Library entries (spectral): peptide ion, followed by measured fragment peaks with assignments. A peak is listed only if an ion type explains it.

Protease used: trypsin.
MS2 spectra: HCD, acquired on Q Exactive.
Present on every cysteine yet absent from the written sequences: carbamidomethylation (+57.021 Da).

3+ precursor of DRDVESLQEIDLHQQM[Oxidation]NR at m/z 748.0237
  1413.685[264] b12
  1300.603[999] b11
  1283.583[79] b11-NH3
  1235.617[133] y10-CH4SO
  1185.572[142] b10
  1106.572[110] y9-CH4SO
  1072.491[575] b9
  1057.483[190] y8
  1044.495[132] a9
  993.486[359] y8-CH4SO
  943.448[376] b8
  942.458[114] y7
  878.457[182] y7-CH4SO
  839.907[110] b14²⁺
  829.373[310] y6
  815.389[497] b7
  787.393[139] a7
  775.874[107] b13²⁺
  765.374[477] y6-CH4SO
  742.350[222] precursor-NH3³⁺
  742.018[77] precursor-H2O³⁺
  727.023[926] precursor-CH4SO³⁺ isotope
  726.690[605] precursor-CH4SO³⁺
  709.679[76] y17³⁺
  702.304[407] b6
  692.313[512] y5
  684.294[187] b6-H2O
  628.316[465] y5-CH4SO
  615.273[287] b5
  564.256[267] y4
  536.749[117] b9²⁺
  529.246[84] y8²⁺
  500.257[246] y4-CH4SO
  486.226[88] b4
  471.732[307] y7²⁺
  439.734[186] y7-CH4SO²⁺
  436.197[97] y3
  415.190[471] y6²⁺
  408.199[71] b7²⁺
  399.192[85] b7-H2O²⁺
  387.162[126] b3
  383.190[233] y6-CH4SO²⁺
  372.199[72] y3-CH4SO
  370.136[105] b3-NH3
  289.162[126] y2
  272.135[133] b2
  258.108[138] internal QE
  255.109[103] b2-NH3
  251.150[200] internal LH
  242.150[70] internal LQ
  229.119[74] internal VE
  223.155[71] internal LH-CO
  175.119[163] y1
Estimated probability: 0.99